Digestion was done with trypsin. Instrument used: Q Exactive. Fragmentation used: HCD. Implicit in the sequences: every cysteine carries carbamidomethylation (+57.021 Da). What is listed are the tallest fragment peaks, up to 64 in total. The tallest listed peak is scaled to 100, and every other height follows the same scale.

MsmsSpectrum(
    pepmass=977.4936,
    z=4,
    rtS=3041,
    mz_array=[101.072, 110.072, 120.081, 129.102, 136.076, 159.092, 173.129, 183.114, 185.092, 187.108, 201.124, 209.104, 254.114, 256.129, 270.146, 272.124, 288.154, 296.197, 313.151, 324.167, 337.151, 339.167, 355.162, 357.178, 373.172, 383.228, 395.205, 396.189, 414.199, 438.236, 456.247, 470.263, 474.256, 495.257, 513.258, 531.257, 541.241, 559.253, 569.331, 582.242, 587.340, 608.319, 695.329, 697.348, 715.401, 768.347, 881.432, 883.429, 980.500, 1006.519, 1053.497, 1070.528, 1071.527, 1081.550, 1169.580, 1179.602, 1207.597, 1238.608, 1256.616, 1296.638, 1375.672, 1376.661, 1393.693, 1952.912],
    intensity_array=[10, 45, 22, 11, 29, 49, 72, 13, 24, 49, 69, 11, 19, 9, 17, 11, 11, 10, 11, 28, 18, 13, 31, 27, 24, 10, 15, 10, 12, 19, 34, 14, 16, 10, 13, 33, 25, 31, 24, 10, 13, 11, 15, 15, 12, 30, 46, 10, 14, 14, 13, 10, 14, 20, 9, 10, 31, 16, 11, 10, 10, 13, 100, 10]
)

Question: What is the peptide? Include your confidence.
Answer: TVSSVLQSGFYSLSSLVTVPSSTWPSQTVICNVAHPA
Match confidence: 99%

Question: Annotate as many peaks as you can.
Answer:
mz,ion
101.072,immonium Q
110.072,immonium H
120.081,immonium F
136.076,immonium Y
159.092,immonium W
173.129,a2
183.114,b2-H2O
185.092,int(PS)
187.108,y2
201.124,b2
209.104,int(AH)
254.114,int(PSS-H2O)
270.146,b3-H2O
272.124,int(PSS)
288.154,b3
313.151,int(PSQ)
324.167,y3
357.178,b4-H2O
373.172,int(PSST)
395.205,y4
414.199,int(PSQT)
456.247,b5-H2O
474.256,b5
559.253,int(PSSTW)
569.331,b6-H2O
587.340,b6
608.319,y6
697.348,y13++
715.401,b7
768.347,y7
881.432,y8
980.500,y9
1006.519,b10
1081.550,y10
1169.580,b11
1238.608,b12-H2O
1256.616,b12
1296.638,y12
1375.672,y13-H2O
1376.661,y13-NH3
1393.693,y13

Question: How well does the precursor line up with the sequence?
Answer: Using the theoretical m/z of 977.4950, one obtains an error of -1.4 ppm.

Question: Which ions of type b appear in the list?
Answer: b2, b3, b5, b6, b7, b10, b11 and b12.